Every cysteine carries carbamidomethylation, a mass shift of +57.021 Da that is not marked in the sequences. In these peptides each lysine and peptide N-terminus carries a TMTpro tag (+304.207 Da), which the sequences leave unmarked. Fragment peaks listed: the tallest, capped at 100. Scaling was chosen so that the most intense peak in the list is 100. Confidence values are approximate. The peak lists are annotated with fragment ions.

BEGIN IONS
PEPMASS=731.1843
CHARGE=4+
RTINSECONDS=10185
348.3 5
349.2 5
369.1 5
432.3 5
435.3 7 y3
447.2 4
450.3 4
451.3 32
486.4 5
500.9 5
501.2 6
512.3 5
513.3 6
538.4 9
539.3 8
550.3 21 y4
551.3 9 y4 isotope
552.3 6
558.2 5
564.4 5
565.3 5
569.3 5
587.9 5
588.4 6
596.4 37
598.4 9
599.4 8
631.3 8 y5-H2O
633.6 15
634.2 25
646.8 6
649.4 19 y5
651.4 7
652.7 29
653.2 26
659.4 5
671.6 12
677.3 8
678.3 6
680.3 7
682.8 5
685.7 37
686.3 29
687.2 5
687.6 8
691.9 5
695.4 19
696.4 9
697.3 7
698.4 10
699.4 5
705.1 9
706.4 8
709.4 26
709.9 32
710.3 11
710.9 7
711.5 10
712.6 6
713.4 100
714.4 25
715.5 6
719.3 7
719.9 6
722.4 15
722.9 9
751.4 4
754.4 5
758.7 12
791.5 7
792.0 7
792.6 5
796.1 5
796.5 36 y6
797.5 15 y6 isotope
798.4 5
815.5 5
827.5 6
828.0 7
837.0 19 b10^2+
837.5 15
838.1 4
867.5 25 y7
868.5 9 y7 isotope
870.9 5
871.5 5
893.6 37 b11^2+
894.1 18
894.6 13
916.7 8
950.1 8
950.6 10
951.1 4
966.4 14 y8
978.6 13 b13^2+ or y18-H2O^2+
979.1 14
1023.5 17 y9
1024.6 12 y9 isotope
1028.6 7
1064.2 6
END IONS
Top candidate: KPNLILNVDGLIGVAFVDM[Oxidation]LR (prob. 0.99)
PTMs: oxidation on M19
Formula: C121[13C]14H227N29[15N]4O35S
Monoisotopic mass: 2920.7069 Da
Precursor error: +0.4 ppm
Share of listed intensity explained: 22%
From protein: ATP-citrate synthase (ACLY, P53396)
Protein's organism: Homo sapiens
Measured neutral mass: 2920.708 Da
Order taken from the database: K1-G10, M19-R21

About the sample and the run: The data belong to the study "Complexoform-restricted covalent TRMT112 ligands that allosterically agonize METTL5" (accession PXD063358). The sample originates from Homo sapiens. Sample conditions: strain: Ramos; material: cells; extract: streptavidin enrichment of probe-labelled proteins (protein-directed ABPP); method: TMT multiplex, MS3, Orbitrap; multiplexed conditions: DMSO or competitors FWG-1A, FWG-1B, FWG-2A, FWG-2B (50 µM, 3 h) followed by alkyne probes FWG-3A, FWG-3B, FWG-4A, FWG-4B (10 µM, 1 h); fraction: 01. The proteins had been digested by trypsin. MS2 fragmentation method: CID. The fragment scans are low resolution (about ±0.5 m/z).